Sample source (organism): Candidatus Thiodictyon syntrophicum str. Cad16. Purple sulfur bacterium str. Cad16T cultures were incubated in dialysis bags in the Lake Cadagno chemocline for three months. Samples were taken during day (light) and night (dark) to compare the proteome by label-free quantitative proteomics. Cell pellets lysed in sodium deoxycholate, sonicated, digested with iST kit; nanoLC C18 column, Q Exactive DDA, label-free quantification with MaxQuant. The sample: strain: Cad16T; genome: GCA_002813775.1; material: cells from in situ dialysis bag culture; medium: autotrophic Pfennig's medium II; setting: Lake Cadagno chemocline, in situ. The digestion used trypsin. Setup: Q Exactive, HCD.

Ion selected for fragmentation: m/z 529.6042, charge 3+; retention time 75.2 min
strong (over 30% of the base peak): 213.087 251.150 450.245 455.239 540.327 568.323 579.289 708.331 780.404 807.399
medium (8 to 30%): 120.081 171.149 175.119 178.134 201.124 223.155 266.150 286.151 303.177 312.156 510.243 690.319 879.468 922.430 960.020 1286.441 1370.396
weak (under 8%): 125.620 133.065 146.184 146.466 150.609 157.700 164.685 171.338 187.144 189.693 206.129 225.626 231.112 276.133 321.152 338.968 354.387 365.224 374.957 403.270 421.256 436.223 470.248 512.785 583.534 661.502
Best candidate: HLFGLPDVEEFQR (0.99)
Modifications: none
Chemical formula: C73H107N19O21
Monoisotopic mass: 1585.7889 Da
Precursor error: +1.2 ppm
Bonds covered: 10 of 12
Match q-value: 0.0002
Source protein: Uncharacterized protein (THSYN_25800, A0A2K8UEK3)
Position in protein: 16-28
Taxon: Candidatus Thiodictyon
Measured neutral mass: 1585.791 Da
Fragment ions:
- 120.081: imm F
- 175.119: y1+
- 213.087: internal PD
- 223.155: a2+
- 225.626: y3++
- 251.150: b2+
- 276.133: internal FQ
- 286.151: y2-NH3+
- 303.177: y2+
- 312.156: internal PDV
- 450.245: y3+
- 455.239: b4+
- 510.243: y8++
- 540.327: a5+
- 568.323: b5+
- 579.289: y4+
- 690.319: y5-H2O+
- 708.331: y5+
- 780.404: b7+
- 807.399: y6+
- 879.468: b8+
- 922.430: y7+